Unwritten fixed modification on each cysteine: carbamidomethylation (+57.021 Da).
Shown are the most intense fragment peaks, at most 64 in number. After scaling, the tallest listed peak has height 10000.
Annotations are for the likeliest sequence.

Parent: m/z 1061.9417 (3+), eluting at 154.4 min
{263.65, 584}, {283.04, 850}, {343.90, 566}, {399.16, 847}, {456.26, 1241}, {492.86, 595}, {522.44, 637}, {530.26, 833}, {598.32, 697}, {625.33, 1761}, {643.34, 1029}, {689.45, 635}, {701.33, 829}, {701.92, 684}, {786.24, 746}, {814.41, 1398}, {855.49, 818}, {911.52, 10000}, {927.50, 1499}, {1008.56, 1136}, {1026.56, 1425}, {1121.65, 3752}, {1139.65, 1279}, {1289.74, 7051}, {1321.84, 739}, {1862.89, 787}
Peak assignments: y8 at 911.52; y8(2+) at 456.26; y10 +PI at 1121.65; y12 +PA at 1289.74; y13(2+) +L at 701.92; b6 at 701.33; b7 +L at 814.41; b8 +L at 927.50; b9 +V at 1026.56; b10 +L at 1139.65; b9-H2O at 1008.56
Best match: LTEEDLLLVLISGGGSALLPAPIPPISLQEK
Match probability: 0.90
Mods: none
Molecular formula: C146H247N33O45
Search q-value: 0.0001
Protein: Glycerate kinase (GLYCTK, A0A671W8V3)
Residues: 160-190
Organism: Sparus aurata

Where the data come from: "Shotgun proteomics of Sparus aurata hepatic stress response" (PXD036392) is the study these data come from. The biological material was derived from Sparus aurata. Experimental condition: material: liver; trial: net handling; time: 45 days. Enzymatic digestion was performed using trypsin. The experiment used Q Exactive as its mass spectrometer.